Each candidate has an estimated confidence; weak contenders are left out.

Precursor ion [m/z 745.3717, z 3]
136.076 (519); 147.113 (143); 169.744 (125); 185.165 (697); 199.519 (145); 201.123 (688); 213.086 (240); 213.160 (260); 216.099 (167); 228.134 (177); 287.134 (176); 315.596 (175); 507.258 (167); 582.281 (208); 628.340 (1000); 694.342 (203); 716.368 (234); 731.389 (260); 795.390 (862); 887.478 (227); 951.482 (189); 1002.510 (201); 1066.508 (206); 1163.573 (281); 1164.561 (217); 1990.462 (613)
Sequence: LVINFGPSQDPDGVTM[Oxidation]VDSVK (confidence 90%)
Modified residues: oxidation on M16; Chemical formula: C97H156N24O34S; Intensity explained: 41%; Backbone bonds with an ion: 7 of 20; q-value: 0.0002; Protein's organism: Trichoplusia ni
Ions assigned: 147.113 is y1 | 185.165 is a2 | 213.160 is b2 | 582.281 is y11(2+) | 694.342 is y6 | 731.389 is y7-CH4SO | 795.390 is y7 | 887.478 is y9-CH4SO | 951.482 is y9 | 1002.510 is y10-CH4SO | 1066.508 is y10

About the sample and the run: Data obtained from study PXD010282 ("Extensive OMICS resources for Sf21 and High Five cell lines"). The study covers Spodoptera frugiperda and Trichoplusia ni. Sample details: strain: High Five; material: cells; extract: tryptic peptides, high pH reversed-phase prefractionated; method: MaxQuant Andromeda peak list, HCD FTMS. Cleaved with trypsin. Fragments with a clear isotope pattern were recalculated as singly charged ions.